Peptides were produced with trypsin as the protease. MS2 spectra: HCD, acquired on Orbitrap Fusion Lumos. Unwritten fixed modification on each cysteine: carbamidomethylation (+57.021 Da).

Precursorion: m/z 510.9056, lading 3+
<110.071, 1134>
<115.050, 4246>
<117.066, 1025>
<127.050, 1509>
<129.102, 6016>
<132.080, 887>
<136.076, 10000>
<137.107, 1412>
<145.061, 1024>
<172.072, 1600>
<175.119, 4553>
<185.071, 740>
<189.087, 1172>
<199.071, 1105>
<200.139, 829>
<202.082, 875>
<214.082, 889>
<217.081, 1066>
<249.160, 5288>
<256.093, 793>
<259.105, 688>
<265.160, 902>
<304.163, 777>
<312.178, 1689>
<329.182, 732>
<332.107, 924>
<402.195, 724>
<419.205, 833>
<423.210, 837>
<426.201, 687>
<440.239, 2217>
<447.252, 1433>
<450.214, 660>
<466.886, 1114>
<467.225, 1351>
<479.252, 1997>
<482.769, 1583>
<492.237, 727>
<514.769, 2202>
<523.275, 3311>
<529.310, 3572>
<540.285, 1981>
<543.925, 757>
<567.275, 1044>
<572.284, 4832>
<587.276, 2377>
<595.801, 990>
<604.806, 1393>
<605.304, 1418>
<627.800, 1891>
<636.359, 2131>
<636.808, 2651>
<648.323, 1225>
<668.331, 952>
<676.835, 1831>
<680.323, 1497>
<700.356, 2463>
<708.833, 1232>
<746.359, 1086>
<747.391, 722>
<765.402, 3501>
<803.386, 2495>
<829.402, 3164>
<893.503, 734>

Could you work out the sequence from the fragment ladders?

Precursor: m/z 510.9056; charge: 3+; neutral mass: 1529.695 Da.

The y ions, taken from the C-terminus, build up from water plus a proton (19.018):
y1 175.119: +156.101 = R
y2 312.178: +137.059 = H
y3 440.239: +128.061 = Q
y4 587.276: +147.037 = M(+15.99)
y5 700.356: +113.080 = L/I
y6 829.402: +129.046 = E
MH+ minus the last y ion: 701.30 = a stretch of undetermined residues

b series | from N-terminus | start H+ (1.007):
b? 115.050: +114.043 = tentatively N, or G + G
b? 172.072: +57.022 = G
b? 259.105: +87.033 = S

From b 259.105, y 829.402 and the neutral mass: 443.20 = a stretch of undetermined residues

From these steps alone: [114.043 Da]GS[443.20 Da]ELM[Oxidation]QHR. L stands for leucine or isoleucine, which have the same mass.

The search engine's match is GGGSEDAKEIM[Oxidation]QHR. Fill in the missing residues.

The gap of 114.043 is GG, calculated 114.043.
The gap of 443.20 is EDAK, calculated 443.202.
Total: 1529.689 Da calculated, 1529.695 Da from the precursor.

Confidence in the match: 99%
Marked peaks: 110.071 (immonium H); 115.050 (b2); 172.072 (b3); 175.119 (y1); 202.082 (GGS internal); 259.105 (b4); 312.178 (y2); 329.182 (AKE internal); 332.107 (SED internal); 423.210 (y3-NH3); 440.239 (y3); 447.252 (y7-CH4SO²⁺); 479.252 (y7²⁺); 482.769 (y8-CH4SO²⁺); 514.769 (y8²⁺); 523.275 (y4-CH4SO); 540.285 (y9-CH4SO²⁺); 572.284 (y9²⁺); 587.276 (y4); 604.806 (y10-CH4SO²⁺); 605.304 (y10-CH4SO²⁺ isotope); 627.800 (y10-H2O²⁺); 636.359 (y5-CH4SO); 636.808 (y10²⁺); 648.323 (y11-CH4SO²⁺); 676.835 (y12-CH4SO²⁺); 680.323 (y11²⁺); 700.356 (y5); 708.833 (y12²⁺); 765.402 (y6-CH4SO); 829.402 (y6); 893.503 (y7-CH4SO)